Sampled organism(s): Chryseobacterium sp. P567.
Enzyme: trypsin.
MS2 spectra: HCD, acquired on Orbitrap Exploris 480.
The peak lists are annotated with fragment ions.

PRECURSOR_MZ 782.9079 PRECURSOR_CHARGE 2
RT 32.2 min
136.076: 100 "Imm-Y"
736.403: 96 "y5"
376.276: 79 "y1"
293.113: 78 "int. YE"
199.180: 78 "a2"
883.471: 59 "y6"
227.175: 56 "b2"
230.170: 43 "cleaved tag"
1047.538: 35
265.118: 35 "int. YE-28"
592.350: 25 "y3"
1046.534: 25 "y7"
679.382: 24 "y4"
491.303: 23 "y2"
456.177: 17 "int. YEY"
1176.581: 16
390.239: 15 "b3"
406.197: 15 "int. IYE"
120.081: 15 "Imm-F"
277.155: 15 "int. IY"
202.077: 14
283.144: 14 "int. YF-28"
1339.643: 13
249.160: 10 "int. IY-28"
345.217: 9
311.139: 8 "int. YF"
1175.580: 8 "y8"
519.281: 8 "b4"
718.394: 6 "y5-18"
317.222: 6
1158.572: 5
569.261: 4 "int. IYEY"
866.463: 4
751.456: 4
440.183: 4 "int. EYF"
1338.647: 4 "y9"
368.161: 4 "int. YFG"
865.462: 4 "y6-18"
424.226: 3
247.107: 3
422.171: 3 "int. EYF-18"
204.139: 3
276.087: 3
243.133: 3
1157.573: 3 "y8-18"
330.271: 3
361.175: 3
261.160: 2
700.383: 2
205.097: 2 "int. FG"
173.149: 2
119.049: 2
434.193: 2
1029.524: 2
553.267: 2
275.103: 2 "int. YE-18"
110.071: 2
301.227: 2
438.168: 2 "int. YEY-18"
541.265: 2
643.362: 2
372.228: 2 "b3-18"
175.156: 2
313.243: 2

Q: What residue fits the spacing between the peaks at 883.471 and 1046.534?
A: The difference is 163.063, which corresponds to tyrosine (Y), residue mass 163.063.

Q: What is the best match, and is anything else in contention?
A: LIYEYFGSTDK(tmt) (prob. 99%)